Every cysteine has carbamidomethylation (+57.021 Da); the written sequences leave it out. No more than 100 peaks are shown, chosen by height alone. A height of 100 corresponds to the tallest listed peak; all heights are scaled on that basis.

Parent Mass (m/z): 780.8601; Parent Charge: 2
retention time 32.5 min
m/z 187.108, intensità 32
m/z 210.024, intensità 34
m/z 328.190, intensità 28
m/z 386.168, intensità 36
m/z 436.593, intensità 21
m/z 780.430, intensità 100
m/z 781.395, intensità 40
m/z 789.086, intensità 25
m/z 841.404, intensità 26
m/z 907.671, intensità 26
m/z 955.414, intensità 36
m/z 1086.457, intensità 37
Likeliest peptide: VDIFMNNNNLTEH
Confidence in the match: strong, 90%
Chemical formula: C66H101N19O23S | Neutral mass: 1559.706 Da
Ions assigned: 386.168 = y3; 955.414 = y8; 1086.457 = y9; 328.190 = b3; 187.108 = a2

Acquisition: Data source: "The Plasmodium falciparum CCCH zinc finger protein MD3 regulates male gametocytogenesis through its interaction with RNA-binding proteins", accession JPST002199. Conditions of this sample: organism: Plasmodium falciparum. Protease: trypsin. The fragments were produced by HCD.